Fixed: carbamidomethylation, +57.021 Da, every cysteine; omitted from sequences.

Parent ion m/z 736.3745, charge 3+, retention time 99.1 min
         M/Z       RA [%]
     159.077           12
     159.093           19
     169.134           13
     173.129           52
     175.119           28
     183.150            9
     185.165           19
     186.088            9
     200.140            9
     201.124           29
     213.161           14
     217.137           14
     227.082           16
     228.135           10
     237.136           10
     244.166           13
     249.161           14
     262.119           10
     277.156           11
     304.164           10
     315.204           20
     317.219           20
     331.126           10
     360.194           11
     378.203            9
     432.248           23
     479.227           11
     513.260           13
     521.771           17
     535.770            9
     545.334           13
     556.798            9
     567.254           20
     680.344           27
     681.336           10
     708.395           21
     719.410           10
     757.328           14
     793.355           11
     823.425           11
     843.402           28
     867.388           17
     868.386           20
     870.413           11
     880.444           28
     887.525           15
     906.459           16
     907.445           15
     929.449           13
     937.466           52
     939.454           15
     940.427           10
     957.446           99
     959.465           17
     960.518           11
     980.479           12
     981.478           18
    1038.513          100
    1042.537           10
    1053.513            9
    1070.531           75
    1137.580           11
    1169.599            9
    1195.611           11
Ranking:
- SINDHLYNLVTGGDYIN(+0.98)AVK	0.99
Mods: deamidation on N17
Molecular formula: C98H151N25O33
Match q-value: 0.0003
Precursor neutral mass: 2206.102 Da
Order taken from the database: S1-I2, N3-H5, V19-K20
Explained peaks: 159.077 [internal TG]; 173.129 [a2]; 185.165 [internal LV-CO]; 200.140 [internal IN-CO]; 201.124 [b2]; 213.161 [internal LV]; 228.135 [internal IN]; 249.161 [internal LY-CO]; 277.156 [internal LY]; 317.219 [y3]; 331.126 [internal TGGD]; 432.248 [y4]; 479.227 [b8 2+]; 535.770 [b9 2+]; 545.334 [y5]; 567.254 [b5]; 680.344 [b6]; 708.395 [y6]; 823.425 [y7]; 843.402 [b7]; 880.444 [y8]; 929.449 [a8]; 937.466 [y9]; 940.427 [b8-NH3]; 957.446 [b8]; 981.478 [b18 2+]; 1038.513 [y10]; 1042.537 [a9]; 1053.513 [b9-NH3]; 1070.531 [b9]; 1137.580 [y11]; 1169.599 [b10]

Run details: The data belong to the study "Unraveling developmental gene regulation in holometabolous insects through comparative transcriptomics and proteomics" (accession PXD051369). Sample species: Bombyx mori. The sample: material: whole animal; time: pupa, day 3 post-pupation; stage: pupa. enzyme=trypsin. Fragmentation: HCD; instrument: Orbitrap Exploris 480.